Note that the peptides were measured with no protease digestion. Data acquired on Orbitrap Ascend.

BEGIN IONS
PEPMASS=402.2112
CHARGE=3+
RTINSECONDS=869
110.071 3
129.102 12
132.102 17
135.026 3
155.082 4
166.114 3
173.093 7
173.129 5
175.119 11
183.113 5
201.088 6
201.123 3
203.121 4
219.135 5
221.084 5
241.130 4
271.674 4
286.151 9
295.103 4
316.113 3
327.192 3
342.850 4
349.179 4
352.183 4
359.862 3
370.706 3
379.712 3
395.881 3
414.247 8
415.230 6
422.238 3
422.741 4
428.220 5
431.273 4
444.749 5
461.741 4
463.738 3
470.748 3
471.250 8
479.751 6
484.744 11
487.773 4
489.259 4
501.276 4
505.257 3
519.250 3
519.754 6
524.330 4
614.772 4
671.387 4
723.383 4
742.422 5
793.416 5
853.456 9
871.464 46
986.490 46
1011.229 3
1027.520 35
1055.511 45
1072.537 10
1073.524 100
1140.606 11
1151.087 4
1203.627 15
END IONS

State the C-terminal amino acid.
Leucine or isoleucine, symbol L/I.

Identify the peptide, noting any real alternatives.
REKKEAEDSL [0.99]

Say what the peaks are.
132.10: y1 | 173.09: int. EA-CO | 201.09: int. EA | 201.12: y2-H2O | 219.14: y2 | 271.67: b4++ | 286.15: b2 | 316.11: int. AED | 327.19: b5-H2O++ | 414.25: b3 | 484.74: b8-H2O++ | 524.33: b4-H2O | 671.39: b5 | 742.42: b6 | 853.46: b7-H2O | 871.46: b7 | 986.49: b8 | 1055.51: b9-H2O | 1073.52: b9

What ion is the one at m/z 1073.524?
The annotation at m/z 1073.524 is b9, which stands for the first 9 residues (REKKEAEDS), charge 1+.